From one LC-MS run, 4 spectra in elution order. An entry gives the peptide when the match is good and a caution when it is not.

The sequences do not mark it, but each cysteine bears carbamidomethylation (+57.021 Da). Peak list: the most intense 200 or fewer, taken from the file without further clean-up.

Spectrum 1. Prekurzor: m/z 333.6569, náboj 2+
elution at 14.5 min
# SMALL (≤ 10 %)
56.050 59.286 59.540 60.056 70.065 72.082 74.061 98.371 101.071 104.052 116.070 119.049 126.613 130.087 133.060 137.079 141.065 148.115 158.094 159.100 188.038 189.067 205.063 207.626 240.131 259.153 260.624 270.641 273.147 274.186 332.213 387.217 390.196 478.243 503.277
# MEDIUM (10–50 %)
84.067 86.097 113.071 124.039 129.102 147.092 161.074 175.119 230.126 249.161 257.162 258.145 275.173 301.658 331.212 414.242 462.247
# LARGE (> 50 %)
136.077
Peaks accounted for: nothing assigned
Ranking: no confident match

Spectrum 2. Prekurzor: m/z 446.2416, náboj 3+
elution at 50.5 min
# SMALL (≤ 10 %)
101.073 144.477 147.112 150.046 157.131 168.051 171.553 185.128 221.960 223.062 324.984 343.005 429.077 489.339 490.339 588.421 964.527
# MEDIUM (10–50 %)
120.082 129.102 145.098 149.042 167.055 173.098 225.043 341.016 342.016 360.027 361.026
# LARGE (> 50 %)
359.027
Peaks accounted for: nothing assigned
Ranking: unknown

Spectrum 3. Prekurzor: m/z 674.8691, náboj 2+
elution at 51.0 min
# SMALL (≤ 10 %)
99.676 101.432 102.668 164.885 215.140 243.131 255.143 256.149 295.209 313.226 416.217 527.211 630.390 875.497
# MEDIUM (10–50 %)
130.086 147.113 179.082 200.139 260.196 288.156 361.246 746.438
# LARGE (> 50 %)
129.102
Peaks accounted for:
* 147.113 = y1
* 200.139 = b2
* 313.226 = b3
* 129.102 = y1-H2O
* 130.086 = y1-NH3
* 527.211 = y4-NH3
* 295.209 = b3-H2O
Ranking:
1. KALLEHLYSM[+15.9949]K, moderate, 70%

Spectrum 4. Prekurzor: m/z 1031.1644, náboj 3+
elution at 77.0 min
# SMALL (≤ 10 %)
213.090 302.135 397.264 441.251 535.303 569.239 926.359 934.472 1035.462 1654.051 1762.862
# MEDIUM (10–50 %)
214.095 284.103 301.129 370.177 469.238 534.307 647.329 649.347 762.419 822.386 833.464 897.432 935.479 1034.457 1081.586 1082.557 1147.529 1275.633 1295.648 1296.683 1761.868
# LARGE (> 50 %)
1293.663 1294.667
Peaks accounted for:
* 534.307 = y4
* 649.347 = y5
* 762.419 = y6
* 833.464 = y7
* 1081.586 = y9
* 1293.663 = y11
* 647.329 = y11^2
* 1761.868 = y16
* 301.129 = b2
* 1275.633 = y11-H2O
* 284.103 = b2-NH3
* 569.239 = b5-NH3
* 469.238 = PSANV internal
* 302.135 = b2 13C
* 1294.667 = y11 13C
* 1762.862 = y16 13C
Ranking:
1. WNLGDGTITENEPSANVPDFTALDHHLK, strong, 90%

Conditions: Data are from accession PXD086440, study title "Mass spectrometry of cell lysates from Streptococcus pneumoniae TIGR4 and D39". Species listed for the study: Streptococcus pneumoniae TIGR4 and Streptococcus pneumoniae D39. Filtered lysates separated on Superdex 75 SEC; fractions 4-5 concentrated (10 kDa cutoff), run on 12% SDS-PAGE, Coomassie-stained bands excised and trypsin-digested; LC-MS/MS on Q Exactive HF. Sample details: strain: D39; genotype: wild type; material: cell lysate; extract: size-exclusion fractions 4-5, >10 kDa, SDS-PAGE band. The digest was prepared with trypsin. Data were collected on Q Exactive HF.